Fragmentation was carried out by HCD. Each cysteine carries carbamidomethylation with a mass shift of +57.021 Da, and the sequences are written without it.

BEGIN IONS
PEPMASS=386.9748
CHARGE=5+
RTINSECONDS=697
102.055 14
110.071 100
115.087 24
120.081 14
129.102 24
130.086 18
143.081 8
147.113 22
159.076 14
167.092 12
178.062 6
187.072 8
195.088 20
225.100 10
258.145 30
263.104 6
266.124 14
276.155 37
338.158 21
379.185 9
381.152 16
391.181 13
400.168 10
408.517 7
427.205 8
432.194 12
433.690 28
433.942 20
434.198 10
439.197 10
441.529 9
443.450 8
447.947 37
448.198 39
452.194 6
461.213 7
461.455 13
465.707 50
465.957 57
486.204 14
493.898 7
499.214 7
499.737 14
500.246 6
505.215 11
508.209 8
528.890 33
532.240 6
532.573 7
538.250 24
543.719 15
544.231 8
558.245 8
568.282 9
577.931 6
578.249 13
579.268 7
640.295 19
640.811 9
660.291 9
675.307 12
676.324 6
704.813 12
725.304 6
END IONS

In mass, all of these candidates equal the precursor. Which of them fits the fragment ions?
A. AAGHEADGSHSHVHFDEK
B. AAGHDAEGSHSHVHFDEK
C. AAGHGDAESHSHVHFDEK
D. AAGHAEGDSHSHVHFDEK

B, that is, AAGHDAEGSHSHVHFDEK. Matching the b and y ions to the spectrum gives 13 for A, 16 for B, 11 for C and 11 for D.

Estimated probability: 0.99
Annotated peaks: y1 = 147.113, y2 = 276.155, y3 = 391.181, y4 = 538.250, y5 = 675.307, y5++ = 338.158, y8++ = 499.737, y9+++ = 379.185, y11++ = 640.295, y11+++ = 427.205, y12++ = 704.813, y13+++ = 493.898, y14+++ = 532.240, y15+++ = 577.931, b2 = 143.081, b5 = 452.194, y1-H2O = 129.102, y1-NH3 = 130.086, y2-H2O = 258.145, b6-H2O = 505.215, a2 = 115.087, DA-CO internal = 159.076, GH-CO internal = 167.092, DA internal = 187.072, GH internal = 195.088, SH internal = 225.100, FD internal = 263.104, AGH internal = 266.124, AGHD internal = 381.152, Imm-E = 102.055, Imm-H = 110.071, Imm-F = 120.081, y14+++ iso1 = 532.573